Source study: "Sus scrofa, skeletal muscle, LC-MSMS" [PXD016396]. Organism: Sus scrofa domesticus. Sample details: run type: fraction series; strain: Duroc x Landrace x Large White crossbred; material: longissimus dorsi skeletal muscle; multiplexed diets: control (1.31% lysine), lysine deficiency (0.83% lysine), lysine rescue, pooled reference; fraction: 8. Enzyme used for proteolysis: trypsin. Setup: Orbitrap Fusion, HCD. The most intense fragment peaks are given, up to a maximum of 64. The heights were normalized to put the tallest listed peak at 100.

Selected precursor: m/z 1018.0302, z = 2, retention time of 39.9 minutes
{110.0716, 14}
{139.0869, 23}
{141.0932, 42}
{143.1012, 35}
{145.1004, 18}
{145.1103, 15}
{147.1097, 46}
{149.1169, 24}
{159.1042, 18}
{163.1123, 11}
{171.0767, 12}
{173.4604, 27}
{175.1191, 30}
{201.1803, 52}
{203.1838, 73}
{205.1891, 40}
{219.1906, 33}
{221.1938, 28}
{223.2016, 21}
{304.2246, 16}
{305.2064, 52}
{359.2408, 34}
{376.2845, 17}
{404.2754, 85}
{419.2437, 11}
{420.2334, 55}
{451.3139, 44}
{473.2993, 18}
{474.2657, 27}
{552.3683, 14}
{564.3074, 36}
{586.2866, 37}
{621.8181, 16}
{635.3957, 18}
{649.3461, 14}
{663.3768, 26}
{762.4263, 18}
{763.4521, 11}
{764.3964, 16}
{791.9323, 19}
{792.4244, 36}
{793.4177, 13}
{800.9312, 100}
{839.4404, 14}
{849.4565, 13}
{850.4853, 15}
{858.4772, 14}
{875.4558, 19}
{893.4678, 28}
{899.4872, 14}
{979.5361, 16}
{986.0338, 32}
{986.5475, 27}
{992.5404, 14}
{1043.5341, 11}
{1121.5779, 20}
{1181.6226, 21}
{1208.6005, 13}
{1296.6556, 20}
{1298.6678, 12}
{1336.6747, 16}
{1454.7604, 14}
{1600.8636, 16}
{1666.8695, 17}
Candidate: (+304.21)-VC(+57.02)VETVESGAM(+15.99)TK(+304.21) 0.99
Mods: an iTRAQ 8-plex tag on the N-terminus, carbamidomethylation on C2, oxidation on M11 and an iTRAQ 8-plex tag on K13
Bonds covered: 11 of 12
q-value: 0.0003
Measured neutral mass: 2034.046 Da
Residues whose order the peaks leave open: G9-A10
Assignments:
{110.0716, 14} unknown
{139.0869, 23} unknown
{141.0932, 42} unknown
{143.1012, 35} unknown
{145.1004, 18} unknown
{145.1103, 15} unknown
{147.1097, 46} unknown
{149.1169, 24} unknown
{159.1042, 18} unknown
{163.1123, 11} unknown
{171.0767, 12} unknown
{173.4604, 27} unknown
{175.1191, 30} unknown
{201.1803, 52} unknown
{203.1838, 73} unknown
{205.1891, 40} unknown
{219.1906, 33} unknown
{221.1938, 28} unknown
{223.2016, 21} unknown
{304.2246, 16} unknown
{305.2064, 52} unknown
{359.2408, 34} unknown
{376.2845, 17} a(1)
{404.2754, 85} b(1)
{419.2437, 11} unknown
{420.2334, 55} unknown
{451.3139, 44} y(1)
{473.2993, 18} unknown
{474.2657, 27} unknown
{552.3683, 14} y(2)
{564.3074, 36} b(2)
{586.2866, 37} unknown
{621.8181, 16} unknown
{635.3957, 18} a(3)
{649.3461, 14} unknown
{663.3768, 26} b(3)
{762.4263, 18} unknown
{763.4521, 11} unknown
{764.3964, 16} unknown
{791.9323, 19} unknown
{792.4244, 36} b(4)
{793.4177, 13} unknown
{800.9312, 100} unknown
{839.4404, 14} unknown
{849.4565, 13} unknown
{850.4853, 15} y(6)-CH4SO
{858.4772, 14} unknown
{875.4558, 19} b(5)-H2O
{893.4678, 28} b(5)
{899.4872, 14} unknown
{979.5361, 16} y(7)-CH4SO
{986.0338, 32} prec-CH4SO++
{986.5475, 27} unknown
{992.5404, 14} b(6)
{1043.5341, 11} y(7)
{1121.5779, 20} b(7)
{1181.6226, 21} unknown
{1208.6005, 13} b(8)
{1296.6556, 20} unknown
{1298.6678, 12} unknown
{1336.6747, 16} b(10)
{1454.7604, 14} y(11)-NH3
{1600.8636, 16} unknown
{1666.8695, 17} unknown